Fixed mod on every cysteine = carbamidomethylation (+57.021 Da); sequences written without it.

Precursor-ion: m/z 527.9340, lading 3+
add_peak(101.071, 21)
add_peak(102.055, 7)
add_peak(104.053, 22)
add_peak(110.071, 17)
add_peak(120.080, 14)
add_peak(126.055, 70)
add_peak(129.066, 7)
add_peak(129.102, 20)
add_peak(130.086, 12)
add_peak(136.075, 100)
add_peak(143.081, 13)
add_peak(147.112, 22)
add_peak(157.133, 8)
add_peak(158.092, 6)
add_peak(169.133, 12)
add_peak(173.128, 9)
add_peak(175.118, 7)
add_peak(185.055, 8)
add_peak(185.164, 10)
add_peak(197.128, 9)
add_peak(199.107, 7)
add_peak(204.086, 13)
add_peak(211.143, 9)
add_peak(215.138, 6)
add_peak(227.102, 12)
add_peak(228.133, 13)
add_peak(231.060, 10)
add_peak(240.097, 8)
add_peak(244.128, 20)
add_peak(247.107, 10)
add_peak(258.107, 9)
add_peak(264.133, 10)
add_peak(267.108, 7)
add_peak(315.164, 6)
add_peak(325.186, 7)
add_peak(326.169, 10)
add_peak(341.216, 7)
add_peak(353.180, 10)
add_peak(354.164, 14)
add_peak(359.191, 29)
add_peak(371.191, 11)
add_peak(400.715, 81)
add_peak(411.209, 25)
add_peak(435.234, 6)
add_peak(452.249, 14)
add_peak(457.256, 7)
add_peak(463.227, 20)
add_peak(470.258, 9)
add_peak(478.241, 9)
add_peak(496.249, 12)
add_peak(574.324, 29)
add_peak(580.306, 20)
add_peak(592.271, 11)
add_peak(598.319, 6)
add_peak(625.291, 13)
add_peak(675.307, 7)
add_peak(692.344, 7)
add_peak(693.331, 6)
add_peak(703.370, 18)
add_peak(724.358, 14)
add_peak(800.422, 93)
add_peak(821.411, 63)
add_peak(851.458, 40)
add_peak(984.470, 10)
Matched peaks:
101.071 a1
102.055 imm E
110.071 imm H
129.102 y1-H2O
130.086 y1-NH3
136.075 imm Y
147.112 y1
169.133 int(PV-CO)
197.128 int(PV)
228.133 int(VQ)
240.097 b2-H2O
244.128 y2-H2O
258.107 b2
267.108 int(EH)
326.169 int(PVE)
341.216 int(LVQ)
353.180 b3-H2O
354.164 b3-NH3
359.191 y3
371.191 b3
411.209 y7++
452.249 b4-H2O
463.227 int(PVEH)
470.258 b4
478.241 y4-H2O
496.249 y4
580.306 b5-H2O
598.319 b5
625.291 y5
675.307 int(PVEHPD)
724.358 y6
821.411 y7
984.470 y8
Interpretation: QELVQYPVEHPDK - firm
Calculated monoisotopic mass: 1580.7835 Da
Mass error: -2.1 ppm
Protein: vesicle-fusing ATPase (LOC116302752, A0A6P8IMB3)
Neutral mass: 1580.780 Da
Cleavage: one end was not made by the enzyme

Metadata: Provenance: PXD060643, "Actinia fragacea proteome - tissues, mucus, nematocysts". Derived from Actinia fragacea. SDT lysis with sonication (tissues homogenised), FASP with trypsin digestion, C18 desalting; nano-LC-MS/MS on PepMap C18 column, Q Exactive HF, positive mode, data-dependent top-15 acquisition. Experimental condition: extract: SDT buffer protein extract, trypsin digest. The proteins were cleaved with trypsin. Acquisition: HCD on Q Exactive HF.